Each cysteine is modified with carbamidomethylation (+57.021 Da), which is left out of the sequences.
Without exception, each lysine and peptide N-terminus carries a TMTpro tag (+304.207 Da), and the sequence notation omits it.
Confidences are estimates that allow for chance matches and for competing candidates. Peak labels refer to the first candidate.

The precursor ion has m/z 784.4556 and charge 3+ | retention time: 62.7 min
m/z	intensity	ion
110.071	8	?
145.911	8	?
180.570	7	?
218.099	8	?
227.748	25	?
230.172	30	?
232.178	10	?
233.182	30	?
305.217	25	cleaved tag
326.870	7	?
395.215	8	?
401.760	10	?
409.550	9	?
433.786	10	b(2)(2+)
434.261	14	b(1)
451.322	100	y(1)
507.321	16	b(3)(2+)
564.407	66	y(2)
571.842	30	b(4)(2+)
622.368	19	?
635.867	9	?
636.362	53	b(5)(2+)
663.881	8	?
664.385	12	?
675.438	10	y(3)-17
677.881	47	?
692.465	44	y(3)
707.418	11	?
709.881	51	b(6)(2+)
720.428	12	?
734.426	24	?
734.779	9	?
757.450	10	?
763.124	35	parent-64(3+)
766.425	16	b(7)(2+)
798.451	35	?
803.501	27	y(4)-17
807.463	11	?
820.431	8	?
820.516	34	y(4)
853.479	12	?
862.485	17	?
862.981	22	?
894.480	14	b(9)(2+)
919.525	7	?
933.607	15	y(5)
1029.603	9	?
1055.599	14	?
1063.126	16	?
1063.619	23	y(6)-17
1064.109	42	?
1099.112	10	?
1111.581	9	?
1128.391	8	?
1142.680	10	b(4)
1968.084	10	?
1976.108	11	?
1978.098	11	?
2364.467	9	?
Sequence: EKFEEM(ox)IQQIK
Assignment confidence: 0.99
Modifications: oxidation on M6
Chemical formula: C87[13C]21H178N18[15N]6O30S
Mass error: +2.6 ppm
Explained intensity: 51%
Cleavages seen: 10 of 10
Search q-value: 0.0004
Protein match: T-complex protein 1 subunit epsilon (CCT5, P48643)
Location: 283-293
Protein's organism: Homo sapiens
Order not fixed by the main ion series: none

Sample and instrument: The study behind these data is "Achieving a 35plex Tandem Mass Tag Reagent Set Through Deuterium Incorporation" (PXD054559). The sample material stems from Homo sapiens. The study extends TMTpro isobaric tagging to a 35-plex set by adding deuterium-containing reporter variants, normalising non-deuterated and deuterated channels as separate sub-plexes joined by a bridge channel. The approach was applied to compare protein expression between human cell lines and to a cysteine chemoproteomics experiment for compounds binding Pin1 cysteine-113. The sample: material: cells. Digestion was done with trypsin. MS/MS fragmentation: HCD.